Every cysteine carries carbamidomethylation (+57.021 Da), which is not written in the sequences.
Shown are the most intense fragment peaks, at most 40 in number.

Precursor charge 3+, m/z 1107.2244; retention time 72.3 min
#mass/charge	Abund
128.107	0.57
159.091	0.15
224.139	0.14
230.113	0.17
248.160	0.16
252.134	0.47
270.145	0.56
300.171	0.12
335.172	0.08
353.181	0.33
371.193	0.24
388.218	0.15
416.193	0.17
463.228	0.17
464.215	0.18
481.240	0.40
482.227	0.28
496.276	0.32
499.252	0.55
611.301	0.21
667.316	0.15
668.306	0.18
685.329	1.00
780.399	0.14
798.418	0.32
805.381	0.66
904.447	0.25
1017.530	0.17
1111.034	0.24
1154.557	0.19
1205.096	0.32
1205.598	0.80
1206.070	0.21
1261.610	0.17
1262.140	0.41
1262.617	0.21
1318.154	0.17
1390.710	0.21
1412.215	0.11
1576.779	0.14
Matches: no confident match
Precursor neutral mass: 3318.651 Da

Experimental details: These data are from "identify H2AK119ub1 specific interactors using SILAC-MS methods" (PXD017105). Sample from Homo sapiens. Sample details: strain: HEK293T; material: nuclear extract pull-down; extract: mononucleosome pull-down, in-gel digest; bait: H2AK119ub1 mononucleosome and unmodified H2A mononucleosome mixed. Digestion of the proteins employed trypsin. Measured on Q Exactive (HCD).